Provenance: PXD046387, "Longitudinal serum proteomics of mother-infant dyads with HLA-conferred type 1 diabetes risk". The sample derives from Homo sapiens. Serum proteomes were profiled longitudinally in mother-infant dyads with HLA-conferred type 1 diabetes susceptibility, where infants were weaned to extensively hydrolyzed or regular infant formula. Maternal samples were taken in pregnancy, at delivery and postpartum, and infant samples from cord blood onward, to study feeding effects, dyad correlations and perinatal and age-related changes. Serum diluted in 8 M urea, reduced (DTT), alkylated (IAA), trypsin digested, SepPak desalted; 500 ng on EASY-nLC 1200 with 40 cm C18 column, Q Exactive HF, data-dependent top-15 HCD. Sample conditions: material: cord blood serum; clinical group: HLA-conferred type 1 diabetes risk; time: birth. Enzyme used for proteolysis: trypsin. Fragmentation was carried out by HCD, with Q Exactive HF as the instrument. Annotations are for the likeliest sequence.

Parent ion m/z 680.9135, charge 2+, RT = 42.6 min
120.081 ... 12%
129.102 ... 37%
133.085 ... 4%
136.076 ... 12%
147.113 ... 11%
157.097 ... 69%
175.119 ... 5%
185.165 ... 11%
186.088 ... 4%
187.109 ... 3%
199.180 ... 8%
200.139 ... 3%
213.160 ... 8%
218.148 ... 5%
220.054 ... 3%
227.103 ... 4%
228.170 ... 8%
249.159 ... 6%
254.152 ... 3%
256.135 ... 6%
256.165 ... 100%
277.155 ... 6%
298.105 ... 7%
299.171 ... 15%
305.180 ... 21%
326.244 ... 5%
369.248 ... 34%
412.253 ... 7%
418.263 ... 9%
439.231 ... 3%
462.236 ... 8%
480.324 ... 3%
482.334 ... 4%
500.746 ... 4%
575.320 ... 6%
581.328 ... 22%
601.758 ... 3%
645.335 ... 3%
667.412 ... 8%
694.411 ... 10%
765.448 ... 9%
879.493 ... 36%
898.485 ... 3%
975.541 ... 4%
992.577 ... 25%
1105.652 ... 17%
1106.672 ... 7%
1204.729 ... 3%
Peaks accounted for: 147.113 y1 +K, 218.148 y2 +A, 305.180 y3 +S, 418.263 y4 +L, 581.328 y5 +Y, 694.411 y6 +I, 765.448 y7 +A, 879.493 y8 +N, 992.577 y9 +L, 1105.652 y10 +L, 1204.729 y11 +V, 157.097 b1 +(+43.01)-L, 256.165 b2 +V, 369.248 b3 +L, 482.334 b4 +L, 667.412 b6 +NA, 200.139 y2-H2O, 975.541 y9-NH3, 129.102 a1, 228.170 a2, 185.165 internal VL-CO, 186.088 internal NA, 213.160 internal VL, 249.159 internal IY-CO, 277.155 internal IY, 299.171 internal LNA, 326.244 internal VLL, 412.253 internal LLNA, 462.236 internal NAIY, 136.076 imm(Y)
Possible peptides:
  (+43.01)-LVLLNAIYLSAK (high, 90%)
Mods: carbamylation on the N-terminus
Elemental formula: C64H109N15O17
Calculated mass: 1359.8126 Da
Bonds covered: 11 of 11
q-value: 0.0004
Source protein: Plasma protease C1 inhibitor (SERPING1, P05155)
Location: 287-298